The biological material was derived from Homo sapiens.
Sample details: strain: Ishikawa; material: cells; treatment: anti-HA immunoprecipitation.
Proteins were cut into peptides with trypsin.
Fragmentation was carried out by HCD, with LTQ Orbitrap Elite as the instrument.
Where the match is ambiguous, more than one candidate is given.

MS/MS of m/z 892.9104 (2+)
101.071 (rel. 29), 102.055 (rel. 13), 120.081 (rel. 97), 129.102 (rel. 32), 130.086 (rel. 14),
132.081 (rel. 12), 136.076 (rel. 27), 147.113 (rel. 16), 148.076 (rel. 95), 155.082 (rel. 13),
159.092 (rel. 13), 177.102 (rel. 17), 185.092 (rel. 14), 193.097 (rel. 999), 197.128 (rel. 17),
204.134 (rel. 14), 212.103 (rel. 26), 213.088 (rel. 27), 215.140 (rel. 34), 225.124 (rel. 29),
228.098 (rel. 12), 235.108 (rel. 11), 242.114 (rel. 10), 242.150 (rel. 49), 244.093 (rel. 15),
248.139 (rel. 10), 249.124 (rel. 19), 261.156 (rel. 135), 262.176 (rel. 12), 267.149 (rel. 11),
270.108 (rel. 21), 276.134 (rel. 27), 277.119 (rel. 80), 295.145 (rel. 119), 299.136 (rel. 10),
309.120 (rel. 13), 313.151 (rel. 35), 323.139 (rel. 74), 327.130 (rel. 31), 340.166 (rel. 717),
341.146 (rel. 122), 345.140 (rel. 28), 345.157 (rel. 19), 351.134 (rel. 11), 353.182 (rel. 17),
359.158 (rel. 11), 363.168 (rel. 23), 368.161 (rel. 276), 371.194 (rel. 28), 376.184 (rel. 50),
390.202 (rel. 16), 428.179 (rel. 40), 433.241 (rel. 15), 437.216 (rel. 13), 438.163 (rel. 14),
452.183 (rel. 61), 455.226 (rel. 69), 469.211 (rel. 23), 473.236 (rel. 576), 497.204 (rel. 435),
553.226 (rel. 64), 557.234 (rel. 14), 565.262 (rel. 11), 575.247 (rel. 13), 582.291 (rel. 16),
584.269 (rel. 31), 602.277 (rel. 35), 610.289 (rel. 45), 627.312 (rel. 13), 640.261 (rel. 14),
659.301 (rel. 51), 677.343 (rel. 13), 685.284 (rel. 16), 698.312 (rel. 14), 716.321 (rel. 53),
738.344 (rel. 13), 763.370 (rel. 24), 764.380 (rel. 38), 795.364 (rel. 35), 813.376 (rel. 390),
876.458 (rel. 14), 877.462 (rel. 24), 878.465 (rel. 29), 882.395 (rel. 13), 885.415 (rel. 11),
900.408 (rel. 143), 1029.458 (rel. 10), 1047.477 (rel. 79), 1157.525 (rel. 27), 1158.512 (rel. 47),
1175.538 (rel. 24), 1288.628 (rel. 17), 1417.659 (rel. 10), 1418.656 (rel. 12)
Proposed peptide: (cam)-YFEIQFSPGGEPDGGK
Certainty: moderate
Observed mass: 1783.806 Da
Assigned peaks: 101.07 [imm(Q)]; 102.06 [imm(E)]; 120.08 [imm(F)]; 129.10 [y1-H2O]; 130.09 [y1-NH3]; 136.08 [imm(Y)]; 147.11 [y1]; 155.08 [internal PG]; 185.09 [internal SP]; 193.10 [a1]; 204.13 [y2]; 212.10 [internal PGG]; 213.09 [internal PD]; 235.11 [internal FS]; 242.11 [internal SPG]; 242.15 [internal IQ]; 244.09 [internal GGE]; 248.14 [internal QF-CO]; 249.12 [internal FE-CO]; 261.16 [y3]; 270.11 [internal PDG]; 276.13 [internal QF]; 277.12 [internal FE]; 299.14 [internal SPGG]; 327.13 [internal PDGG]; 340.17 [a2]; 341.15 [internal PGGE]; 345.16 [internal QFS-H2O]; 353.18 [internal EIQ-H2O]; 359.16 [y4-NH3]; 363.17 [internal QFS]; 368.16 [b2]; 371.19 [internal EIQ]; 376.18 [y4]; 390.20 [internal FEI]; 455.23 [y5-H2O]; 469.21 [a3]; 473.24 [y5]; 497.20 [b3]; 553.23 [internal PGGEPD]; 582.29 [a4]; 584.27 [y6-H2O]; 602.28 [y6]; 610.29 [b4]; 659.30 [y7]; 698.31 [y8-H2O]; 716.32 [y8]; 738.34 [b5]; 795.36 [y9-H2O]; 813.38 [y9]; 882.40 [y10-H2O]; 885.42 [b6]; 900.41 [y10]; 1029.46 [y11-H2O]; 1047.48 [y11]; 1157.53 [y12-H2O]; 1158.51 [y12-NH3]; 1175.54 [y12]; 1288.63 [y13]; 1417.66 [y14]; 1418.66 [y14 iso1]